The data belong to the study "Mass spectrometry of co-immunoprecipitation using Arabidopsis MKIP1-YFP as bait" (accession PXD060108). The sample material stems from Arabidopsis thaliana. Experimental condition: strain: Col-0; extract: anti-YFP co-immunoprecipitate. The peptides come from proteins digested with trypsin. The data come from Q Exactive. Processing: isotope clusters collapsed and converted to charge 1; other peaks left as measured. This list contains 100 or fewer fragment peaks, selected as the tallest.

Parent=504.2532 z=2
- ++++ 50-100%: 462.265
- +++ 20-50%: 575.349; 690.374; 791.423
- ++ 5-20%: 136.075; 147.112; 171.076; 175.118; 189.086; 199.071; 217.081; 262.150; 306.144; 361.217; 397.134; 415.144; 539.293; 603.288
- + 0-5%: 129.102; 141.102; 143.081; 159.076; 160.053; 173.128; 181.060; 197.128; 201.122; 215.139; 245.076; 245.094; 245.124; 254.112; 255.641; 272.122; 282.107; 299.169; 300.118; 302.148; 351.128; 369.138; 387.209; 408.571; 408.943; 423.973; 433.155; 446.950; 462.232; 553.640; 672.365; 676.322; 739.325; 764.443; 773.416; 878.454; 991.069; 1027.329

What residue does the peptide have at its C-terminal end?
Arginine, R.

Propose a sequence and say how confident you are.
ESTDITVSR, 99%

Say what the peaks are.
int(TV-CO) 173.128
y1 175.118
a2 189.086
int(IT-H2O) 197.128
b2-H2O 199.071
int(TV) 201.122
int(IT) 215.139
b2 217.081
y2-NH3 245.124
y2 262.150
b3-H2O 300.118
y3 361.217
y7-H2O²⁺ 387.209
b4-H2O 415.144
b4 433.155
y4 462.265
y5 575.349
y6-H2O 672.365
y6 690.374
y7-H2O 773.416
y7 791.423
y8 878.454

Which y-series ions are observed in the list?
y1, y2, y3, y4, y5, y6, y7 and y8.